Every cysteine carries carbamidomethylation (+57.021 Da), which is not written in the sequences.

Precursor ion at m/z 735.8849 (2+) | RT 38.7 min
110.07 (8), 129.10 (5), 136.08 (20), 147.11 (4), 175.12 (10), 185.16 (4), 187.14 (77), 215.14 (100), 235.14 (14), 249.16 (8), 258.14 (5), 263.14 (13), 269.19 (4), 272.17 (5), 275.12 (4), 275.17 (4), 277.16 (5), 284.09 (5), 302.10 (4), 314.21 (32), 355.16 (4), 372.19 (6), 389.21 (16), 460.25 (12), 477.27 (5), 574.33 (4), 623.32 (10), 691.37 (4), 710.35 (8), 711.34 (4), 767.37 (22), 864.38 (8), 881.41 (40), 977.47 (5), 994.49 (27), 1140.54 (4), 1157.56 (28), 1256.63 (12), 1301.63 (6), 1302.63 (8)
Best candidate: TLVYLNGSYANQK, 0.99
Chemical formula: C66H103N17O21; Calculated monoisotopic mass: 1469.7514 Da; Error: +2.6 ppm; Explained intensity: 87%; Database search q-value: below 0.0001
Fragment ions: 129.10 = y1-18; 136.08 = immonium Y; 147.11 = y1; 187.14 = a2; 215.14 = b2; 235.14 = VY-28 internal; 249.16 = YL-28 internal; 258.14 = y2-17; 263.14 = VY internal; 275.17 = y2; 277.16 = YL internal; 314.21 = b3; 372.19 = y3-17; 389.21 = y3; 460.25 = y4; 477.27 = b4; 623.32 = y5; 710.35 = y6; 767.37 = y7; 864.38 = y8-17; 881.41 = y8; 977.47 = y9-17; 994.49 = y9; 1140.54 = y10-17; 1157.56 = y10; 1256.63 = y11

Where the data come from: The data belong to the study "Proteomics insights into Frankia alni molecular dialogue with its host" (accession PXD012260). The material is from Frankia alni ACN14a. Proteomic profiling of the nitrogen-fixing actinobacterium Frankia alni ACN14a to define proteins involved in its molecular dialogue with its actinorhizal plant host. Sample details: strain: ACN14a. The proteins underwent trypsin digestion. MS used: Q Exactive.